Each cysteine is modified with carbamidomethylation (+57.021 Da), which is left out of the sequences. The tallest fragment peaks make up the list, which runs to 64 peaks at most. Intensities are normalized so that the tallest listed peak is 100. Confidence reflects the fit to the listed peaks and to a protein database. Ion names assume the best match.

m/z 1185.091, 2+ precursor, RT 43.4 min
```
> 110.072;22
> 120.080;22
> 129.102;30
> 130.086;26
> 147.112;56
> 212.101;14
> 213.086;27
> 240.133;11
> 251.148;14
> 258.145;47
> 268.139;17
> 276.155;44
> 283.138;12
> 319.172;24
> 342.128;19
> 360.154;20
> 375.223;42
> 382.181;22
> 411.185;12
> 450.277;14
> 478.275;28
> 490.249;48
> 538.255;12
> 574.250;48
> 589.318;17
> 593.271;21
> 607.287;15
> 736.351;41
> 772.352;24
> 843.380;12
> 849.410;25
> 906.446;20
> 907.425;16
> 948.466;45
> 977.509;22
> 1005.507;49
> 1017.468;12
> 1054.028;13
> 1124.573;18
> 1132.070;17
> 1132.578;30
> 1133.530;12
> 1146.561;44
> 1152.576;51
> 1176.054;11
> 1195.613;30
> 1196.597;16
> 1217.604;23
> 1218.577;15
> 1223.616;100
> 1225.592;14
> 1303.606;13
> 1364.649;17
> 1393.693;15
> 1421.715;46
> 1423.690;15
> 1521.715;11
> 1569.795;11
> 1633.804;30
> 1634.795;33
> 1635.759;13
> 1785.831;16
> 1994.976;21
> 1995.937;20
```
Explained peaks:
147.112,y1+
276.155,y2+
375.223,y3+
490.249,y4+
589.318,y5+
948.466,y8+
1146.561,y10+
1217.604,y11+
268.139,b2+
382.181,b3+
607.287,b5+
849.410,b7+
906.446,b8+
1005.507,b9+
1152.576,b10+
1223.616,b11+
1421.715,b13+
1633.804,b15+
1994.976,b18+
129.102,y1-H2O+
130.086,y1-NH3+
258.145,y2-H2O+
977.509,a9+
1195.613,a11+
212.101,internal NP
213.086,internal PD
360.154,internal PDF
411.185,internal PTPD
574.250,internal PDFVD
120.080,imm. F
1634.795,b15+ M+1
Assignment: [-17.0265]-QRNPQELGVFAPTPDFVDVEK, 0.99
Modifications: cyclisation to pyroglutamate on the N-terminus
Monoisotopic mass: 2368.1699 Da
Share of listed intensity explained: 65%
Protein match: Ras and Rab interactor 2 (RIN2, Q8WYP3)
Taxon: Homo sapiens
Order not shown by the fragments: Q1-R2, P4-Q5, E6-L7, P12-T13, P14-D15

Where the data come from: Source species: Homo sapiens. The sample: run type: fraction series; strain: HCCLM3; material: cells; health: hepatocellular carcinoma; method: Q Exactive, data-dependent LC-MS/MS. Spectra were acquired by HCD fragmentation.